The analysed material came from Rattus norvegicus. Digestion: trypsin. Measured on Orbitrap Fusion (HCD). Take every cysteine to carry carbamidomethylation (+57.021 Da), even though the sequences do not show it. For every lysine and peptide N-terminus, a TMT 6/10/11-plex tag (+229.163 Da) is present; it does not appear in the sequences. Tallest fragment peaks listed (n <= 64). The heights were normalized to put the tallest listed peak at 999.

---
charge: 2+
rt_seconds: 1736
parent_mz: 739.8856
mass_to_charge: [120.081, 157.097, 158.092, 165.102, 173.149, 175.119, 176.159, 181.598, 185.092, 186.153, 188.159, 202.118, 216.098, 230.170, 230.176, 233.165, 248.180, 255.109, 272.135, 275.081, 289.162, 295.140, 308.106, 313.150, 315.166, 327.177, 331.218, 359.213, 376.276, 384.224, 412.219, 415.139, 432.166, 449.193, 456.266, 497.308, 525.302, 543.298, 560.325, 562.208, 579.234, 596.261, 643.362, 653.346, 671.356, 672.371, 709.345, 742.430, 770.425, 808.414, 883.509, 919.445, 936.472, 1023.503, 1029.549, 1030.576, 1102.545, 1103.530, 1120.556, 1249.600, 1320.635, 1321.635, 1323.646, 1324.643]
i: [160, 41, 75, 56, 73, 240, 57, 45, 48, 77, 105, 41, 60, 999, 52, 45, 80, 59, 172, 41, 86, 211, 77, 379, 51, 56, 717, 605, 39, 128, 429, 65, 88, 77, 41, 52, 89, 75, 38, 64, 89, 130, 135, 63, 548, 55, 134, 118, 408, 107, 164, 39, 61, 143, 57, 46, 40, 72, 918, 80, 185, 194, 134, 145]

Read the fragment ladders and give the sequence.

The 2+ precursor ion, m/z 739.8856, has neutral mass 1477.757 Da.

We read the y series from the C-terminus, starting from water plus a proton (19.018):
y1 175.119: +156.101 = R
y2 289.162: +114.043 = N
y3 449.193: +160.031 = C(+57.02)
y4 596.261: +147.068 = F
y5 709.345: +113.084 = L/I
y6 808.414: +99.069 = V
y7 936.472: +128.058 = Q
y8 1023.503: +87.031 = S
y9 1120.556: +97.053 = P
Last y ion to MH+: 358.21 = E with the terminal +229.16

b ions: N-terminus first, starting mass one proton (1.007):
b1 359.213: +358.206 = E with the terminal +229.16
b2 456.266: +97.053 = P
b3 543.298: +87.032 = S
b4 671.356: +128.058 = Q
b5 770.425: +99.069 = V
b6 883.509: +113.084 = L/I
b7 1030.576: +147.067 = F
Last b -> MH+ - H2O (whole peptide): 430.18 = an unresolved gap

The peptide assignment is EPSQVIFCNR, for which the calculated mass is 1477.755 Da. The masses do not tell L from I, so that choice is not read from the ladders.

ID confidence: 99%
Marked peaks: cleaved tag 230.170 | y(9) 1120.556 | a(1) 331.218 | b(1) 359.213 | b(4) 671.356 | int PSQV 412.219 | b(5) 770.425 | int PSQ 313.150 | y(1) 175.119 | int PSQ-H2O 295.140 | y(2)-NH3 272.135 | b(6) 883.509 | immonium F 120.081 | y(8) 1023.503 | a(4) 643.362 | y(5) 709.345 | y(4) 596.261 | a(5) 742.430 | y(6) 808.414 | int PSQVI 525.302 | y(4)-NH3 579.234 | y(3)-NH3 432.166 | y(2) 289.162 | y(3) 449.193 | int FC 308.106 | y(1)-NH3 158.092 | b(3) 543.298 | y(9)-NH3 1103.530 | b(4)-H2O 653.346 | y(7) 936.472 | int SQ 216.098 | int PSQVIF 672.371 | int SQV 315.166 | int PS 185.092 | b(7) 1030.576 | int PS-CO 157.097 | int CN 275.081 | b(2) 456.266 | y(9)-H2O 1102.545 | y(7)-NH3 919.445